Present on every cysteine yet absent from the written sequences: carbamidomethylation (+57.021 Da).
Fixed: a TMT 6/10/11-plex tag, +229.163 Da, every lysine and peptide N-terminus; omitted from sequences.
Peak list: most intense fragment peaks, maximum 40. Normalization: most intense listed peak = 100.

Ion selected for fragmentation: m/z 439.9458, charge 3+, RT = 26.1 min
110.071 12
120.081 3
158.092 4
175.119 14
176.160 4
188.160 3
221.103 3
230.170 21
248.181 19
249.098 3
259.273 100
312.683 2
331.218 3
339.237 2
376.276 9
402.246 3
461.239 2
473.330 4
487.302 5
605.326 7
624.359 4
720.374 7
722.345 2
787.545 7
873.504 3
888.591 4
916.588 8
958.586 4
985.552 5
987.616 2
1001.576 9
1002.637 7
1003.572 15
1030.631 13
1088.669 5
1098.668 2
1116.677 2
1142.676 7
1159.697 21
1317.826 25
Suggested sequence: TVKENLR
Estimated confidence: 90%
Other possibilities: nothing close
Molecular formula: C52[13C]8H106N14[15N]2O16
Intensity explained: 29%
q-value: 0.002
Protein's organism: Bacillus subtilis
Neutral mass: 1316.816 Da
Order not fixed by the main ion series: V2-K3
Fragment matches: 158.092 -> y1-NH3, 175.119 -> y1, 230.170 -> tag ion, 331.218 -> b1, 402.246 -> y3, 787.545 -> b3, 888.591 -> a4, 916.588 -> b4, 987.616 -> y6, 1002.637 -> a5, 1030.631 -> b5, 1317.826 -> precursor

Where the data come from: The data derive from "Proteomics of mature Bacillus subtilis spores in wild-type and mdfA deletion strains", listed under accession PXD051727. The sample is from Bacillus subtilis PY79. Digest: trypsin. Mass spectrometer used: Orbitrap Fusion.